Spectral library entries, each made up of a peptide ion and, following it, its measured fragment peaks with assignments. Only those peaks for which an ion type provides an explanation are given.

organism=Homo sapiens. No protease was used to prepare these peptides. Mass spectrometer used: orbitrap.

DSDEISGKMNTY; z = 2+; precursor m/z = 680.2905
102.06,14.5 <immonium E>;136.08,95.4 <immonium Y>;175.07,18.4 <a2>;182.08,35.9 <y1>;185.06,26.6 <b2-H2O>;203.07,22.3 <b2>;
245.08,66.3 <DE internal>;273.15,14.8 <SGK internal>;283.13,15.8 <y2>;300.08,44.5 <b3-H2O>;318.09,42.5 <b3>;332.11,12.9 <SDE internal>;
358.16,10.1 <DEI internal>;404.19,20.4 <SGKM internal>;419.14,18.2 <a4>;429.13,21.9 <b4-H2O>;447.13,75.5 <b4>;713.33,31.1 <y6>;
782.35,24.3 <y7-H2O>;783.34,28.5 <y7-NH3>;800.36,100.0 <y7>;913.44,17.8 <y8>;1077.45,7.9 <b10>
Certainty: 99%

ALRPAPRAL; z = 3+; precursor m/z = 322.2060
70.07,34.2 <immonium P>;86.10,32.5 <immonium L/I>;112.09,3.8 <immonium R-NH3>;132.10,4.0 <y1>;157.13,17.6 <a2>;171.12,6.5 <b3++>;
254.16,5.1 <RP internal>;325.20,4.3 <RPA internal>;341.23,16.1 <b3>;359.24,4.9 <y3>;410.29,4.9 <a4>;438.28,3.9 <b4>;
456.29,46.0 <y4>;527.33,4.7 <y5>;624.38,31.0 <y6>;780.48,70.3 <y7>;893.57,100.0 <y8>
Certainty: 99%

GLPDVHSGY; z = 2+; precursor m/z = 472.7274
70.07,45.3 <immonium P>;72.08,12.6 <immonium V>;86.10,63.4 <immonium L/I>;110.07,12.7 <immonium H>;136.08,29.0 <immonium Y>;143.12,65.4 <a2>;
171.11,13.0 <b2>;182.08,15.4 <y1>;185.09,4.0 <PD-CO internal>;213.09,6.6 <PD internal>;237.13,5.8 <VH internal>;239.10,8.9 <y2>;
352.16,5.8 <DVH internal>;439.20,4.2 <DVHS internal>;449.21,14.4 <PDVH internal>;463.19,12.5 <y4>;536.24,7.2 <PDVHS internal>;562.26,10.4 <y5>;
593.27,4.3 <PDVHSG internal>;677.29,16.6 <y6>;756.32,17.2 <y7-H2O>;774.34,100.0 <y7>
Certainty: 99%

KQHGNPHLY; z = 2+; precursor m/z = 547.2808
84.08,40.7 <immonium K-NH3>;86.10,30.1 <immonium L/I>;101.07,8.4 <immonium Q>;110.07,42.6 <immonium H>;182.08,7.5 <y1>;239.15,9.7 <b2-H2O>;
240.13,11.0 <b2-NH3>;257.16,9.7 <b2>;295.16,14.7 <y2>;309.13,7.7 <HGN internal>;419.21,7.0 <y7++>;529.28,22.2 <y4>;
565.28,10.7 <b5>;700.34,15.1 <y6>;782.37,13.4 <b7-NH3>;799.40,100.0 <b7>;837.40,37.3 <y7>;884.49,38.0 <a8>;
912.48,45.4 <b8>
Certainty: 99%